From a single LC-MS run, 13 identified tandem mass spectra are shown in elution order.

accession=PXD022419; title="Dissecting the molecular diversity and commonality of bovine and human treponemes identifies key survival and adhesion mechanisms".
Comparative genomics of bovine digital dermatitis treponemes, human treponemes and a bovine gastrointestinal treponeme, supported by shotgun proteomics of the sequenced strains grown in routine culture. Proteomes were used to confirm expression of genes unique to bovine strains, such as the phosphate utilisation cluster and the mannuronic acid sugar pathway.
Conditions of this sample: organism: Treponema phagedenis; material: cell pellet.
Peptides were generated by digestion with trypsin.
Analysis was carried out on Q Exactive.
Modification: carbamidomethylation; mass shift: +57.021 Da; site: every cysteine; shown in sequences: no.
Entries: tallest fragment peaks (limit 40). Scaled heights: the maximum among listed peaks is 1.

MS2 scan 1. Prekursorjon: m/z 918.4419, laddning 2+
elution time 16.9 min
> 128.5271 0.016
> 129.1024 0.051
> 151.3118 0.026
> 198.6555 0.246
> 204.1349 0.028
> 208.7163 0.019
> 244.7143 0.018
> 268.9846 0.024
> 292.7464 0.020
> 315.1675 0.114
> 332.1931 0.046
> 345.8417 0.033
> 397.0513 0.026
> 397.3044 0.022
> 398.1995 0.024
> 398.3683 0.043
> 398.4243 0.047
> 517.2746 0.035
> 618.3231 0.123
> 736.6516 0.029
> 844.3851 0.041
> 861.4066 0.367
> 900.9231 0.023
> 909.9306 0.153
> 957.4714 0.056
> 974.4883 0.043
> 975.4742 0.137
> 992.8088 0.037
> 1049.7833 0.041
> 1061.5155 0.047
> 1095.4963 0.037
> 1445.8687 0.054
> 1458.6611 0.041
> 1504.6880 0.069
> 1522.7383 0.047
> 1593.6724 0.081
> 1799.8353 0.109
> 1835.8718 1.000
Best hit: KGETSGSQSIGGETGQQGK 90%
PTMs: none | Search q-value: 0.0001
Assigned peaks: y2 204.13 | y3 332.19 | y5 517.27 | y6 618.32 | y9 861.41 | y10 974.49 | y11 1061.52 | b3 315.17 | b10 975.47 | b16 1504.69 | y1-H2O 129.10 | b4-H2O 398.20 | b9-H2O 844.39 | b10-H2O 957.47 | prec-NH3++ 909.93 | prec 1835.87

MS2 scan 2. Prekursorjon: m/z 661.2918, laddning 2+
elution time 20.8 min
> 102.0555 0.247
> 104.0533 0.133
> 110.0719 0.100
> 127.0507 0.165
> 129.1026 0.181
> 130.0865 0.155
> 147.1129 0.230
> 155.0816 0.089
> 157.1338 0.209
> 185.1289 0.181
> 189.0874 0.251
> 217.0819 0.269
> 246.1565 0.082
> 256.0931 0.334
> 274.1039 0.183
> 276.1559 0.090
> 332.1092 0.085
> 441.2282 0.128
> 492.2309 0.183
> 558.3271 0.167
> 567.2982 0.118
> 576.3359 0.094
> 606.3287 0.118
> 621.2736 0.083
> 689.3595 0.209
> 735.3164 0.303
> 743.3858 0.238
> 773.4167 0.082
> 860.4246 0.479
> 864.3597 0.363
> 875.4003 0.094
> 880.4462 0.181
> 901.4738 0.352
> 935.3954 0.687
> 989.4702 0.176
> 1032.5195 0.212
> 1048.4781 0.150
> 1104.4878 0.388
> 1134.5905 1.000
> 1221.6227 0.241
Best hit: GSELAENESEEK 99%
PTMs: none | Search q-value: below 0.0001
Assigned peaks: y1 147.11 | y2 276.16 | y4 492.23 | y5 621.27 | y6 735.32 | y7 864.36 | y8 935.40 | y9 1048.48 | b3 274.10 | y1-H2O 129.10 | y1-NH3 130.09 | b2-H2O 127.05 | b3-H2O 256.09 | imm(E) 102.06
Probable co-eluting peptide: SEDEGNSENIAR, charge 2, m/z 660.79; its peaks: b2 217.08 | y2 246.16 | b3 332.11 | y6 689.36 | y8 860.42 | y9 989.47 | y10 1104.49

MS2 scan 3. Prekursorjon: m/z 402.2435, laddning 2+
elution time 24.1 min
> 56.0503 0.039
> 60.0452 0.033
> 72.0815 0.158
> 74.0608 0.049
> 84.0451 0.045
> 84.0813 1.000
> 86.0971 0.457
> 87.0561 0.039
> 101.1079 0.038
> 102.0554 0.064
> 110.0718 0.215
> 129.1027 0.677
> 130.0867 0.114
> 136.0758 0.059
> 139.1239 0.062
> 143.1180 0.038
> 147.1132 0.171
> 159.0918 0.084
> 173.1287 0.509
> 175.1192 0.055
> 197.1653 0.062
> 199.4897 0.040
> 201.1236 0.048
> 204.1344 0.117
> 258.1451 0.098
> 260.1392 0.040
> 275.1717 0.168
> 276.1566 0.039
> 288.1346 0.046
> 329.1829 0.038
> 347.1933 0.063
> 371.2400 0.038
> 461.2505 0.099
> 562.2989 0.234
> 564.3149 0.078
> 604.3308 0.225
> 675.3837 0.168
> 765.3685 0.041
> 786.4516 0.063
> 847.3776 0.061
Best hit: KLTWAGK 99%
PTMs: none | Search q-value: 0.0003
Assigned peaks: y1 147.11 | y2 204.13 | y3 275.17 | y4 461.25 | y5 562.30 | y6 675.38 | y1-H2O 129.10 | y1-NH3 130.09 | y3-NH3 258.15 | a1 101.11 | imm(T) 74.06 | imm(K-NH3) 84.08 | imm(L/I) 86.10 | imm(W) 159.09

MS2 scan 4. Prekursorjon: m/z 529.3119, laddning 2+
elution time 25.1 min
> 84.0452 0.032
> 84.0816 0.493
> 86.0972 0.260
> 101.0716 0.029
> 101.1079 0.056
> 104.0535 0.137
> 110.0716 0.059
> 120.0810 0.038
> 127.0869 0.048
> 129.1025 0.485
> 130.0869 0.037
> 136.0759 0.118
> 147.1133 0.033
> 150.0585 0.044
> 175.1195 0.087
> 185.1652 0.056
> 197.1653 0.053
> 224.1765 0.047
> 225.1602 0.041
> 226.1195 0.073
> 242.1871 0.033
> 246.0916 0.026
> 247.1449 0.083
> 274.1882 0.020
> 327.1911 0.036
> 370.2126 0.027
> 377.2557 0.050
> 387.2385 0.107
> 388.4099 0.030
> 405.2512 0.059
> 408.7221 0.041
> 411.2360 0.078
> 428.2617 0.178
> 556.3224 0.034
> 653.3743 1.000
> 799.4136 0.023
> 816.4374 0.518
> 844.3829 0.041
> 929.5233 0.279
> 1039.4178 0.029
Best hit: KLYPQPGVR 99%
PTMs: none | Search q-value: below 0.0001
Assigned peaks: y1 175.12 | y2 274.19 | y4 428.26 | y5 556.32 | y6 653.37 | y6++ 327.19 | y7 816.44 | y7++ 408.72 | y8 929.52 | b2 242.19 | b3 405.25 | y4-NH3 411.24 | y7-NH3 799.41 | b2-H2O 224.18 | b2-NH3 225.16 | b3-H2O 387.24 | a1 101.11 | a3 377.26 | int(PQ) 226.12 | imm(Q-NH3) 84.05 | imm(K-NH3) 84.08 | imm(L/I) 86.10 | imm(Q) 101.07 | imm(Y) 136.08

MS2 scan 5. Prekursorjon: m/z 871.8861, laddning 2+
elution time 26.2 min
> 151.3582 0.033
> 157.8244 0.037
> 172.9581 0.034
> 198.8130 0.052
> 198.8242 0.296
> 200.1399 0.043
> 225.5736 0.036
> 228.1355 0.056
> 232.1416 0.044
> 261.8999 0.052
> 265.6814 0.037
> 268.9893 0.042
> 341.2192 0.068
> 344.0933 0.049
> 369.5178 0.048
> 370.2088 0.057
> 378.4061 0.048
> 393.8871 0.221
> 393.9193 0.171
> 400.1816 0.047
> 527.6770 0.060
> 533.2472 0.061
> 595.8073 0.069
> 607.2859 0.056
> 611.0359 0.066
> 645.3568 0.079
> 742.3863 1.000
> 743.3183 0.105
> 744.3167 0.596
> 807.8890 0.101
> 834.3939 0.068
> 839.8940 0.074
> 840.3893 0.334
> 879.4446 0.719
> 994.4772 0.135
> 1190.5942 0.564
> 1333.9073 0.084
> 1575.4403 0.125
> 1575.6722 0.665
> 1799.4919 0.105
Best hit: GM(+15.99)SM(+15.99)NPVDHPLGGGEGR 90%
PTMs: oxidation on M2 and oxidation on M4 | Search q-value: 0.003
Assigned peaks: y2 232.14 | y8 742.39 | y9 879.44 | y10 994.48 | y12 1190.59 | y12++ 595.81 | int(LGG) 228.14

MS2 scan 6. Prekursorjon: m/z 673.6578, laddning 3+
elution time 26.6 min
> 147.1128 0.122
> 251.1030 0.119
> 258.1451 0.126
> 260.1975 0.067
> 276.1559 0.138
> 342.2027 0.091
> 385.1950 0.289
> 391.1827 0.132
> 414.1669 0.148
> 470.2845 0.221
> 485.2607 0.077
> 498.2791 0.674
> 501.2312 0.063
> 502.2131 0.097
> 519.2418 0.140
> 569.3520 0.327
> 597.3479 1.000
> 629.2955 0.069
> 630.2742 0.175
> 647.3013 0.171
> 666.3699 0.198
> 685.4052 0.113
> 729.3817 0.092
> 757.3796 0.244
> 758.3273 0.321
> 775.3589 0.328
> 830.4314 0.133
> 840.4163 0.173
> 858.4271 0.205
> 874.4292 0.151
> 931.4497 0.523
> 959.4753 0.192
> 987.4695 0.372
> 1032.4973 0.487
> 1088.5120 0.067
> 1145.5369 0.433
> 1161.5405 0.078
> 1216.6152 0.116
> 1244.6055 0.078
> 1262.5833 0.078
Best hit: RNNLVCTETGVQQQDEK 99%
PTMs: only the fixed ones | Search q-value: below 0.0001
Assigned peaks: y1 147.11 | y2 276.16 | y3 391.18 | y4 519.24 | y5 647.30 | y6 775.36 | y7 874.43 | y8 931.45 | y9 1032.50 | y10 1161.54 | y11 1262.58 | b3 385.20 | b4 498.28 | b5 597.35 | b6 757.38 | b7 858.43 | b8 987.47 | b9 1088.51 | b10 1145.54 | b11 1244.61 | y2-H2O 258.15 | y4-H2O 501.23 | y4-NH3 502.21 | y5-H2O 629.30 | y5-NH3 630.27 | y6-NH3 758.33 | b7-H2O 840.42 | a4 470.28 | a5 569.35 | a6 729.38 | a7 830.43 | a8 959.48 | a11 1216.62

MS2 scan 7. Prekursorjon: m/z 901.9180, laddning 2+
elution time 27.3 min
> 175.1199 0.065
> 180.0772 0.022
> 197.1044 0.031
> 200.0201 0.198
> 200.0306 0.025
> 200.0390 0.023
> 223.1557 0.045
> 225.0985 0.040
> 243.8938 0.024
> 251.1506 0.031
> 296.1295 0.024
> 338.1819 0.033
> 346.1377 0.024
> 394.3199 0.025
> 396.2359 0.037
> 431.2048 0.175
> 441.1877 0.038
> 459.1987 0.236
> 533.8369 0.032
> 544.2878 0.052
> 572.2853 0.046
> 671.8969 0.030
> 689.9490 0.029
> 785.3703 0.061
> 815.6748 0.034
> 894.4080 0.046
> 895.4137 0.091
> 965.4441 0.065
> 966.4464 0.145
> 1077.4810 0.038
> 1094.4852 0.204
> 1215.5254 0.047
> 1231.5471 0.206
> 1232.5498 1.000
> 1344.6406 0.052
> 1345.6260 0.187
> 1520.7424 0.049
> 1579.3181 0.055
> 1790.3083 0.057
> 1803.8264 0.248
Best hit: SFSHIHEASFQNNER 90%
PTMs: none | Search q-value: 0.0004
Assigned peaks: y1 175.12 | y7 894.41 | y8 965.44 | y9 1094.49 | y10 1231.55 | y11 1344.64 | b4 459.20 | b5 572.29 | b4-H2O 441.19 | a4 431.20 | a5 544.29 | int(SHI) 338.18

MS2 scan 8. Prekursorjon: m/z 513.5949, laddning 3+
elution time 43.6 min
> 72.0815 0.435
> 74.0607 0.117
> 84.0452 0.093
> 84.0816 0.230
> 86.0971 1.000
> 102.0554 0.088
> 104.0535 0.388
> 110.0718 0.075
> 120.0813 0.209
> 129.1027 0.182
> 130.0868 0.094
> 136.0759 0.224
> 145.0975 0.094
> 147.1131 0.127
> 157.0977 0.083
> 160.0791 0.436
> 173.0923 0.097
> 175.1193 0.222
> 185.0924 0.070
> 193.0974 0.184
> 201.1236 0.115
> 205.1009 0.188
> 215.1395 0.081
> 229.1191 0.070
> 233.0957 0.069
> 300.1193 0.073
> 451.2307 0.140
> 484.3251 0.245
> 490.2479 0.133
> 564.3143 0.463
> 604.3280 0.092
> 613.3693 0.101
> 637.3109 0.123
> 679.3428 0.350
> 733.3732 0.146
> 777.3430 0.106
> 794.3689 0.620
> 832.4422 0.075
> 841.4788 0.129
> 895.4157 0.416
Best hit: GYSNTAIVELNTEK 90%
PTMs: none | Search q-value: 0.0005
Assigned peaks: y1 147.11 | y1++ 74.06 | y5 604.33 | y6 733.37 | y7 832.44 | y1-H2O 129.10 | y1-NH3 130.09 | a2 193.10 | imm(V) 72.08 | imm(E-H2O) 84.05 | imm(K-NH3) 84.08 | imm(L/I) 86.10 | imm(E) 102.06 | imm(Y) 136.08

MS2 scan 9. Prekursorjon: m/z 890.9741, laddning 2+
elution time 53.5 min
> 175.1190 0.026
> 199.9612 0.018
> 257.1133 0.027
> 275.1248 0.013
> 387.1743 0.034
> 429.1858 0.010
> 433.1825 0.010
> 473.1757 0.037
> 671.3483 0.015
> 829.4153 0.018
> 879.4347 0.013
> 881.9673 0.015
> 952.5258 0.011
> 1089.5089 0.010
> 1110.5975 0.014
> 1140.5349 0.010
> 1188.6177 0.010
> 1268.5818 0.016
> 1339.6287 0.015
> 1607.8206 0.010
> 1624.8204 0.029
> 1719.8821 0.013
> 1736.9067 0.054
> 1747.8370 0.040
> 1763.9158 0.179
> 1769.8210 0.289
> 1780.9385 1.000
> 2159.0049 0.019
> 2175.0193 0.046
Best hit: RNSLAEGTPVTFSVFR 90%
PTMs: none | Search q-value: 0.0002
Assigned peaks: y1 175.12 | y8 952.53 | y10 1110.60 | y15 1624.82 | b6 671.35 | b8 829.42 | y15-NH3 1607.82 | prec-H2O++ 881.97 | prec 1780.94

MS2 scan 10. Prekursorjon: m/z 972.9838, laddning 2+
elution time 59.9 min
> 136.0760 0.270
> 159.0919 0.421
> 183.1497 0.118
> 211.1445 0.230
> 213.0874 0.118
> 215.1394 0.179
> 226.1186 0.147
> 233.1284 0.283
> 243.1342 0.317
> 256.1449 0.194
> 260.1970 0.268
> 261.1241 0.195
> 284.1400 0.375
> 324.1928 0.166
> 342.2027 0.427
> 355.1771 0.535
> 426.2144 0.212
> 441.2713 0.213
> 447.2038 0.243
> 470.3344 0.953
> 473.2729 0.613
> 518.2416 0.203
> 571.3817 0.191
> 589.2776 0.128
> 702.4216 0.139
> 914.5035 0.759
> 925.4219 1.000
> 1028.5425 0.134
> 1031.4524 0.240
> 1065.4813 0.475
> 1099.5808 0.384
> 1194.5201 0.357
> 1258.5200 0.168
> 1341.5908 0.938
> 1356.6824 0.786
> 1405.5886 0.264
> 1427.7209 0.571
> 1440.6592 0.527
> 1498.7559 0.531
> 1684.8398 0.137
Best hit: YPWAAGAEANPDMTPIIK 99%
PTMs: none | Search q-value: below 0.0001
Assigned peaks: y2 260.20 | y4 470.33 | y5 571.38 | y6 702.42 | y8 914.50 | y9 1028.54 | y10 1099.58 | y13 1356.68 | y14 1427.72 | y15 1498.76 | y16 1684.84 | b2 261.12 | b3 447.20 | b4 518.24 | b5 589.28 | b10 1031.45 | a2 233.13 | int(PI-CO) 183.15 | int(PI) 211.14 | int(PD) 213.09 | int(PW-CO) 256.14 | int(PW) 284.14 | int(PWA) 355.18 | int(PWAA) 426.21 | imm(Y) 136.08 | imm(W) 159.09

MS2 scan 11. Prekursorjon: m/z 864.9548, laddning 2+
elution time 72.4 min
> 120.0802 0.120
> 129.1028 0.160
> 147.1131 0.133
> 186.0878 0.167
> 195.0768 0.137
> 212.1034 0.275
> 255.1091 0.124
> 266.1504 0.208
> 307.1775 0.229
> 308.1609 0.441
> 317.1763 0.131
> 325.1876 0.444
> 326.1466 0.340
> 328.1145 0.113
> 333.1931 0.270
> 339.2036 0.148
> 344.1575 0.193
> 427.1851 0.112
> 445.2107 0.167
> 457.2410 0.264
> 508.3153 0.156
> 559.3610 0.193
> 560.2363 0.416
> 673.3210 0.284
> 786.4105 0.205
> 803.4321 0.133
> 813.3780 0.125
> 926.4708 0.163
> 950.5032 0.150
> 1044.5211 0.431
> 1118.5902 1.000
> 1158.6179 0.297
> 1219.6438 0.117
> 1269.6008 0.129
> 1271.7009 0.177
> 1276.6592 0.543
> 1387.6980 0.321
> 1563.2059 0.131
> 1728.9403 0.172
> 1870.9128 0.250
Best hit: NPLQGTPAFEDLLWK 99%
PTMs: none | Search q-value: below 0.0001
Assigned peaks: y1 147.11 | y2 333.19 | y4 559.36 | y6 803.43 | y7 950.50 | y9 1118.59 | y10 1219.64 | y11 1276.66 | b2 212.10 | b3 325.19 | b9 926.47 | y1-H2O 129.10 | y6-NH3 786.41 | y12-NH3 1387.70 | b2-NH3 195.08 | b3-H2O 307.18 | b3-NH3 308.16 | int(PLQ) 339.20 | int(PAFE) 445.21 | int(PAFED) 560.24 | int(PAFEDL) 673.32 | imm(F) 120.08
Probable co-eluting peptide: NASALIIGGGMAYTFLK, charge 2, m/z 863.97; its peaks: b2 186.09 | b4 344.16 | b5 457.24 | y4 508.32 | y10 1044.52

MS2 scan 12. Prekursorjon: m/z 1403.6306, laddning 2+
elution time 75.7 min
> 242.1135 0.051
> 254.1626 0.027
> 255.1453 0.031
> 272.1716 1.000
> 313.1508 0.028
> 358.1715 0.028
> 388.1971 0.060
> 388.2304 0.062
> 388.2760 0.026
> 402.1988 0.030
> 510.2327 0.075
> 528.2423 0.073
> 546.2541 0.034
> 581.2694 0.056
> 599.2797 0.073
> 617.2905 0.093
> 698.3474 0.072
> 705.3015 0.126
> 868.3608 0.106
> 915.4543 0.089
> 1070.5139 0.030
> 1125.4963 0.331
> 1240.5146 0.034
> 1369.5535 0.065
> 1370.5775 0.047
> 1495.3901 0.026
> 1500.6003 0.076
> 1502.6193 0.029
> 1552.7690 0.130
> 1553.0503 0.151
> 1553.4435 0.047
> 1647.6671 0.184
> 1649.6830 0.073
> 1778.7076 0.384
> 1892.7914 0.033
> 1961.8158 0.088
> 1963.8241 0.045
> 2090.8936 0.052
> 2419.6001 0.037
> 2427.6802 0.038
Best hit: ASTAASGAVQAIMFMEDGSIYGTCDPR 99%
PTMs: only the fixed ones | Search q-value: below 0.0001
Assigned peaks: y2 272.17 | y6 705.30 | y7 868.36 | y10 1125.50 | y11 1240.51 | y12 1369.55 | y13 1500.60 | y14 1647.67 | y15 1778.71 | y18 2090.89 | b5 402.20 | b7 546.25 | b8 617.29 | b11 915.45 | y2-H2O 254.16 | y2-NH3 255.15 | b3-H2O 242.11 | b4-H2O 313.15 | b7-H2O 528.24 | b8-H2O 599.28 | b9-H2O 698.35

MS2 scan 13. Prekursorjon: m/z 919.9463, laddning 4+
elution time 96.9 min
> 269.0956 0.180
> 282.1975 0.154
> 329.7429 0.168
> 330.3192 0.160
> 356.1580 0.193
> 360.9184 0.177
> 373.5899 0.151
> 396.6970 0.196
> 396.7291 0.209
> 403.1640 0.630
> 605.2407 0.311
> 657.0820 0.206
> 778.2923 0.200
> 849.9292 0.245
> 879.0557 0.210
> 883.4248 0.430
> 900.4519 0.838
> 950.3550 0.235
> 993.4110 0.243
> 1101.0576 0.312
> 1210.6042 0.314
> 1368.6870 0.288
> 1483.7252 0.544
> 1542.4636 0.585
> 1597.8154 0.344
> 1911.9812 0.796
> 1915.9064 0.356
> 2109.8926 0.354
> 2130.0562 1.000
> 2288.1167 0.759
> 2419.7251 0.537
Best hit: CLEMALDGTLDGLSASMITTLDDTLRPFSQNYK 90%
PTMs: only the fixed ones | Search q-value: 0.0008
Assigned peaks: y7 883.42 | y11 1368.69 | y12 1483.73 | y16 1911.98 | y18 2130.06 | y19++ 1101.06 | y20 2288.12 | b3 403.16 | b5 605.24